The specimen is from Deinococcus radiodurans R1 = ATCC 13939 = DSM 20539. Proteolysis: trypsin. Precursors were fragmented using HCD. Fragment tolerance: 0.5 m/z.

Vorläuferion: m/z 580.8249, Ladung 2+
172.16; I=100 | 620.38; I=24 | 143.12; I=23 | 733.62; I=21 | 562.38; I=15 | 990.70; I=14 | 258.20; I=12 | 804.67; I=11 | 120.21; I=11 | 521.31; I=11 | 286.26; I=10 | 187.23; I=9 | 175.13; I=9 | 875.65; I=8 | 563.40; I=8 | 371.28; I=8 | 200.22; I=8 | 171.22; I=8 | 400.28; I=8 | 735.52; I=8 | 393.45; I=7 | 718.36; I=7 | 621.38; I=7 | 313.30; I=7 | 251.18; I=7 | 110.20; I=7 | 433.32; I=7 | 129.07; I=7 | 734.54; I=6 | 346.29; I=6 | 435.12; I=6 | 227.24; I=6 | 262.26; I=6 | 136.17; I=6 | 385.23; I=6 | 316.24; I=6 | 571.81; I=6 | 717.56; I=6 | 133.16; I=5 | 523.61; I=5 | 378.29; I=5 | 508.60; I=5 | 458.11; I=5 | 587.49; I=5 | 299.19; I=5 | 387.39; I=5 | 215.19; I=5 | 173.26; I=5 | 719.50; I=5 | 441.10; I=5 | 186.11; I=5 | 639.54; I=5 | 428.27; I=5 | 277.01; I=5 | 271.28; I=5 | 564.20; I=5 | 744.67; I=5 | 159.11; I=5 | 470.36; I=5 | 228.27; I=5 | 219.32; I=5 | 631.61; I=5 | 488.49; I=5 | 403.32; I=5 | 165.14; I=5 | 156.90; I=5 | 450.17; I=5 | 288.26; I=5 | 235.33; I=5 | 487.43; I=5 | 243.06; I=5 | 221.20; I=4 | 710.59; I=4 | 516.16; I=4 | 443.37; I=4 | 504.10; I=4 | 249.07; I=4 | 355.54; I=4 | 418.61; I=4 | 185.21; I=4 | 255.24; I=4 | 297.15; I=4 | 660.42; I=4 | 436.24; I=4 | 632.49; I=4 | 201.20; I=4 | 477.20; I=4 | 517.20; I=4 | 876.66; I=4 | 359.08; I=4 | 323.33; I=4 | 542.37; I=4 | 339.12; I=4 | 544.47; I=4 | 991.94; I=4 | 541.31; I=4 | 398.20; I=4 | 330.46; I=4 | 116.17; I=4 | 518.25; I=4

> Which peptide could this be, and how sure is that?
GIDAALVAFQR
Posterior probability: 99%

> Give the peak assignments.
175.13 -> y1, 521.31 -> y4, 620.38 -> y5, 733.62 -> y6, 804.67 -> y7, 875.65 -> y8, 990.70 -> y9, 171.22 -> b2, 286.26 -> b3, 428.27 -> b5, 541.31 -> b6, 143.12 -> a2, 258.20 -> a3, 120.21 -> immonium F, 621.38 -> y5 13C, 734.54 -> y6 13C, 876.66 -> y8 13C